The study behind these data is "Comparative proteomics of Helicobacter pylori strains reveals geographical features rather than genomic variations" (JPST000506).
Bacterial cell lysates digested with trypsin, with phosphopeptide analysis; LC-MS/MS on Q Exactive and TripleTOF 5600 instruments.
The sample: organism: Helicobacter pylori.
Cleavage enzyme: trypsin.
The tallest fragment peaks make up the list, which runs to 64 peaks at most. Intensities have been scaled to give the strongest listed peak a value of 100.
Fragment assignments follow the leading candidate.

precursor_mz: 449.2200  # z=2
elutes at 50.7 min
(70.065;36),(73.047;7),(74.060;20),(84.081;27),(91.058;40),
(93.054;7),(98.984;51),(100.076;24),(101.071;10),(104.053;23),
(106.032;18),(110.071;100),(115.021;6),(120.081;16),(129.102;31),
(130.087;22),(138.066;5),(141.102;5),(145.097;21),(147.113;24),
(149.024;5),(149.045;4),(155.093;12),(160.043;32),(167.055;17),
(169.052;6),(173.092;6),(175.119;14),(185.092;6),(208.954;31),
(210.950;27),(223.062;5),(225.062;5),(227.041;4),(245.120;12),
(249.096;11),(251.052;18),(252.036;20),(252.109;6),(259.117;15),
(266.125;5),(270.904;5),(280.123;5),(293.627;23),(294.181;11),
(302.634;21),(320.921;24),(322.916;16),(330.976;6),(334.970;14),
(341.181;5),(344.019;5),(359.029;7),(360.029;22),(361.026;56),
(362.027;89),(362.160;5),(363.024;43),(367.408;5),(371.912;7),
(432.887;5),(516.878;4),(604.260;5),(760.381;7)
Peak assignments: [(110.071, "imm(H)"), (129.102, "y1-H2O"), (84.081, "imm(K-NH3)"), (147.113, "y1"), (293.627, "b5-H2O²⁺"), (130.087, "y1-NH3"), (302.634, "b5²⁺"), (120.081, "imm(F)"), (259.117, "b4²⁺"), (294.181, "y2"), (249.096, "b2-NH3"), (101.071, "imm(Q)"), (760.381, "y6"), (362.160, "b3-H2O"), (604.260, "b5"), (266.125, "b2")]
Rank 1: HQNHSFK
Confidence: 95%
Modified residues: none
Precursor error: +0.2 ppm
Backbone bonds with an ion: 5 of 6
From protein: Ribosomal protein uS12 methylthiotransferase RimO (rimO, O25434)
Residues: 362-368